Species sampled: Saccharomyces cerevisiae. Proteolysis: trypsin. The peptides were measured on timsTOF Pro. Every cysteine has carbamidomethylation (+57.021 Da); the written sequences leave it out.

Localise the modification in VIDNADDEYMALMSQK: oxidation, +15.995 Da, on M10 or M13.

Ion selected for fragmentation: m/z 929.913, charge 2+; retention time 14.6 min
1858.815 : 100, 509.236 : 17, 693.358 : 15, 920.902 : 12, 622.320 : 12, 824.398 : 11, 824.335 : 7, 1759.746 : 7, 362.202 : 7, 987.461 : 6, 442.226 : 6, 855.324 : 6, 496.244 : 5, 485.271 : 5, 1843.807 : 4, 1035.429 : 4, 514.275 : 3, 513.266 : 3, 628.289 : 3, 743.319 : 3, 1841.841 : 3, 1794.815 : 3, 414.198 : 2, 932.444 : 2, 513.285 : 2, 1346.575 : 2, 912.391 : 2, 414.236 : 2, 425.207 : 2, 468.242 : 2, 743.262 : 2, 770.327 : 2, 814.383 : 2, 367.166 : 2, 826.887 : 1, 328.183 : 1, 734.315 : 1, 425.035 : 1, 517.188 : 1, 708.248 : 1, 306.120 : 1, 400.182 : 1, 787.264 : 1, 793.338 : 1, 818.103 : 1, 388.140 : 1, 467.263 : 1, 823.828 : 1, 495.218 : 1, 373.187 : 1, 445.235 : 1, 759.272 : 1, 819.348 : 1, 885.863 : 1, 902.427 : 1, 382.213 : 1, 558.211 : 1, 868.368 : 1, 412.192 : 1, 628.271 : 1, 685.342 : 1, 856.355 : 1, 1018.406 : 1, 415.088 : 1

Modified at M13: VIDNADDEYMALM[+15.9949]SQK. On the basis of y4 at 509.236, y5 at 622.320 and y6 at 693.358, the site that fits is M13, not M10.

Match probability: 0.99
Fragment ions: 328.183 (b3); 362.202 (y3); 414.198 (int(IDNA)); 414.236 (a4); 442.226 (b4); 485.271 (a5); 496.244 (b5-NH3); 509.236 (y4); 513.266 (b5); 622.320 (y5); 628.289 (b6); 693.358 (y6); 743.319 (b7); 823.828 (y14++); 824.398 (y7); 920.902 (precursor-H2O++); 987.461 (y8); 1018.406 (b9-NH3); 1035.429 (b9); 1759.746 (y15); 1858.815 (precursor)